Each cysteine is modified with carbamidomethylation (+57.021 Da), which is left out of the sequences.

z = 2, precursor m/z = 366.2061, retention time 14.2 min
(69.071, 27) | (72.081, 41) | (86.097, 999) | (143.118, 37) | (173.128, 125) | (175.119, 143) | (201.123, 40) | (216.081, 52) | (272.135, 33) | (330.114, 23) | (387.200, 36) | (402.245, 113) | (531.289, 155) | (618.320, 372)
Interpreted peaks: 175.119 -> y1 +R, 402.245 -> y4 +IGG, 531.289 -> y5 +E, 618.320 -> y6 +S, 201.123 -> b2 +LS, 272.135 -> y3-17, 173.128 -> a2, 86.097 -> immonium L/I
Ranked matches: {"LSEIGGR": "probable, 95%"}
Chemical formula: C30H54N10O11
Calculated mass: 730.3974 Da
Explained intensity: 90%
Bonds covered: 4 of 6
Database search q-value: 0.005
Observed mass: 730.398 Da
Residues the ladder does not order: I4-G6

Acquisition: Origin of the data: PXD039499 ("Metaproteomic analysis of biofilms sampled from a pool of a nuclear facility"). Sample details: organism: biofilm bacterial community (Sphingomonas, Caulobacter, Acidovorax); material: biofilm scraped from pool wall; setting: storage pool for radioactive materials in a nuclear facility. The protease used was trypsin. Spectrometer: Q Exactive HF.